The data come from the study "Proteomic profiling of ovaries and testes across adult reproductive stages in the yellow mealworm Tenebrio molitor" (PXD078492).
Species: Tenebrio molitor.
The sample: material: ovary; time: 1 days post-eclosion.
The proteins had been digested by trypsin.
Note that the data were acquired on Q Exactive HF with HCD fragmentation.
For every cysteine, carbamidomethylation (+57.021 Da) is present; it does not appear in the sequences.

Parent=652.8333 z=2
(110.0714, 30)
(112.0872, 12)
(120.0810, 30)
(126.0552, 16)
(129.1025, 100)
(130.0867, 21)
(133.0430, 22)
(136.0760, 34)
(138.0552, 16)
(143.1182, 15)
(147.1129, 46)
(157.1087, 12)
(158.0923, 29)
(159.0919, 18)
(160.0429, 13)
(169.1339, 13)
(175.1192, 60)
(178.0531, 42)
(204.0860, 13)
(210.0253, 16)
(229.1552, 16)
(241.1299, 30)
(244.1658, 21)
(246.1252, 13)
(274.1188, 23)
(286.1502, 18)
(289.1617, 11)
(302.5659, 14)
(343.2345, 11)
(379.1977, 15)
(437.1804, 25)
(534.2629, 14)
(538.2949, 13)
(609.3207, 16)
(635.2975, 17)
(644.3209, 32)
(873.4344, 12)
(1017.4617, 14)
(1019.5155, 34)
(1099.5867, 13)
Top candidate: REPGPTESYLR
How sure: 0.90
PTMs: none
Calculated monoisotopic mass: 1303.6521 Da
Matched intensity: 28%
Backbone bonds with an ion: 4 of 10
Residues the ladder does not order: R1-E2, P3-E7, S8-Y9
Assigned peaks: y1 (175.1192), y4 (538.2949), y9 (1019.5155), b2 (286.1502), b9 (1017.4617), y1-H2O (157.1087), y1-NH3 (158.0923), precursor-NH3^2+ (644.3209), imm. R-NH3 (112.0872), imm. Y (136.0760)